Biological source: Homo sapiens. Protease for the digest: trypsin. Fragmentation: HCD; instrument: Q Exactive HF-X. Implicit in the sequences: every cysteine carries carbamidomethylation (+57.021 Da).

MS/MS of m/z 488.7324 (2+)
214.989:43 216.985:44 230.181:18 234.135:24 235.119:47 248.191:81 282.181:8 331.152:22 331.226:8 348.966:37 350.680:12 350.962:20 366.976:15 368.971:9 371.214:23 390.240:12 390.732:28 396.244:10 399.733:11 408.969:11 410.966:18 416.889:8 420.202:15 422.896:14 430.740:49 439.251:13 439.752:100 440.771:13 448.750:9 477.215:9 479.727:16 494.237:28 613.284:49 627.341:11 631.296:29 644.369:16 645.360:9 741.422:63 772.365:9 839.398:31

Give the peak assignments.
y2-H2O 230.181, b2 235.119, y2 248.191, b3-H2O 331.152, y3-H3PO4 331.226, y7-H3PO4++ 371.214, y7++ 420.202, p-H2O++ 479.727, b6-H3PO4 631.296, y6-H3PO4 644.369, y7-H3PO4 741.422, y7 839.398

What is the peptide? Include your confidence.
HPNQAT[+79.9663]PK[+4.0251] - 0.99

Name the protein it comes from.
Enhancer of mRNA-decapping protein 3 (EDC3, Q96F86), residues 168 to 175.

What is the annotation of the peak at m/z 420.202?
The peak at m/z 420.202 belongs to y7++, i.e. the last 7 residues (PNQATPK), charge 2+.